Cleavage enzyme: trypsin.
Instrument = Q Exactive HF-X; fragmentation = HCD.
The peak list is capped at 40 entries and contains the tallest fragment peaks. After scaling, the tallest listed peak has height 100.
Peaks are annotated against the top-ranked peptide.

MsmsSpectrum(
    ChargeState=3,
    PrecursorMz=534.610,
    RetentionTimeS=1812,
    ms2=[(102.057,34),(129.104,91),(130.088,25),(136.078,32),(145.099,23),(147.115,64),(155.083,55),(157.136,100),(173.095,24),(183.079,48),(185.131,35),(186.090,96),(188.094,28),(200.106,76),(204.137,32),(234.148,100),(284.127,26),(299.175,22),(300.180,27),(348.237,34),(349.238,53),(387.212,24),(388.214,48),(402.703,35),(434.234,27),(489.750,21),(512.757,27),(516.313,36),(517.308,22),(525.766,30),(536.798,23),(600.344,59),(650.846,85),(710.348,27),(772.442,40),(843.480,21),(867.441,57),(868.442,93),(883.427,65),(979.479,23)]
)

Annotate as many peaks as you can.
102.06 immonium E
129.10 y(1)-H2O
130.09 y(1)-NH3
145.10 a(2)
147.12 y(1)
155.08 b(2)-H2O
173.10 b(2)
204.14 y(2)
284.13 b(3)-H2O
434.23 y(12)+++
536.80 y(10)++
650.85 y(12)++
772.44 y(7)
843.48 y(8)

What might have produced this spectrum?
ATEPMTQAPTRVDGK (confident)